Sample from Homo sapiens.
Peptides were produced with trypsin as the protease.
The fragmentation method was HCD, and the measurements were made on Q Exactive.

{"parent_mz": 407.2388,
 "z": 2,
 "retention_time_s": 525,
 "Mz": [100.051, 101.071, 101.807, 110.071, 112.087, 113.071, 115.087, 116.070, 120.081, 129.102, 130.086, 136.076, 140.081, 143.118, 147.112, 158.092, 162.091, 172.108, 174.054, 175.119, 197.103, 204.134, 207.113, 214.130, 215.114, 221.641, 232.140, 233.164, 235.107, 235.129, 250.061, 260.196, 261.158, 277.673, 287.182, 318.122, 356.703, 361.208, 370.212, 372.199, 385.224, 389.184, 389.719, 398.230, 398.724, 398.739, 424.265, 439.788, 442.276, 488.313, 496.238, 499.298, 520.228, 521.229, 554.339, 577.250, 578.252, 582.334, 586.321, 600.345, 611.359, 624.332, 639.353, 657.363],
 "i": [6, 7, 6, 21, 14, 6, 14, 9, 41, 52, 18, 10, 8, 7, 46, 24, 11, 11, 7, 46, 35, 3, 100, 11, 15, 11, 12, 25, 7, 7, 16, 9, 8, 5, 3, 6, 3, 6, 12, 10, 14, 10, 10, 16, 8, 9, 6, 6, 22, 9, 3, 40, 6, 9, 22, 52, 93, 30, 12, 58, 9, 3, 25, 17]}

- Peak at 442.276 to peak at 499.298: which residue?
  Here the gap is 57.022, a match for glycine (G) with its residue mass of 57.021.

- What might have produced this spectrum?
  GRTGPLGR
P(correct): 0.99

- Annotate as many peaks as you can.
  immonium R-NH3: 112.087
y1-NH3: 158.092
y1: 175.119
b2-NH3: 197.103
b2: 214.130
y2-NH3: 215.114
y4(2+): 221.641
y2: 232.140
b5(2+): 235.129
a3: 287.182
y7-NH3(2+): 370.212
b4: 372.199
precursor-H2O(2+): 398.230
precursor-NH3(2+): 398.724
y4-H2O: 424.265
y4: 442.276
y5: 499.298
a6: 554.339
b6: 582.334
y6: 600.345
a7: 611.359
b7: 639.353

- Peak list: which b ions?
  b2, b4, b5, b6 and b7.